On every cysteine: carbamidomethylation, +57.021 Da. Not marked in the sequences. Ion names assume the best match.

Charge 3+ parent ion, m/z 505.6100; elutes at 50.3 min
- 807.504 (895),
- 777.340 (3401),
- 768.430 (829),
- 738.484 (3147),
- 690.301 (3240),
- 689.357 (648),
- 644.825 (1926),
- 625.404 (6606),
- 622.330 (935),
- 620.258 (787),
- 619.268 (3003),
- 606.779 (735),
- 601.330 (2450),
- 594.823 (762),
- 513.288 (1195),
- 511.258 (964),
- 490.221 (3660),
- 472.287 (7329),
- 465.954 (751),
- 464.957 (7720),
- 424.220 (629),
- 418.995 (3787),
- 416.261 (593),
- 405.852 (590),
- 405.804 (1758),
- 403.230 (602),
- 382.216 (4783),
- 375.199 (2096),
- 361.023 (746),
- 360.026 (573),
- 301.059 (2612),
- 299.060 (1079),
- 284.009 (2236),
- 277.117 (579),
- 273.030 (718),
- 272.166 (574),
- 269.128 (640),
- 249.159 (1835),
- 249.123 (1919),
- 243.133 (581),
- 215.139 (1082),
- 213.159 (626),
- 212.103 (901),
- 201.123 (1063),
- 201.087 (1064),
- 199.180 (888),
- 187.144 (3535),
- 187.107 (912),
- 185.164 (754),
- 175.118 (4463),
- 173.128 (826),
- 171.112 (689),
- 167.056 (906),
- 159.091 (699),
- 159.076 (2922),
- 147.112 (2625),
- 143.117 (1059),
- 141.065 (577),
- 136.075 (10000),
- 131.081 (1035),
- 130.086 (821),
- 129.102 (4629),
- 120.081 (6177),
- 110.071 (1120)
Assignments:
175.118  y1+
375.199  y3+
490.221  y4+
513.288  b9++
619.268  y5+
625.404  b5+
690.301  y6+
738.484  b6+
777.340  y7+
807.504  b7-H2O+
Peptide: (+42.01)-VKLLEISAEDAER (prob. 90%)
PTMs: acetylation on the N-terminus
Elemental formula: C65H111N17O24
Calculated mass: 1513.7988 Da
Error: +6.2 ppm
Explained intensity: 25%
Cleavages seen: 7 of 12
Taxon: Homo sapiens
Precursor neutral mass: 1513.808 Da

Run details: Origin (species): Homo sapiens. The enzyme used for digestion was trypsin. Note that fragmentation was by HCD.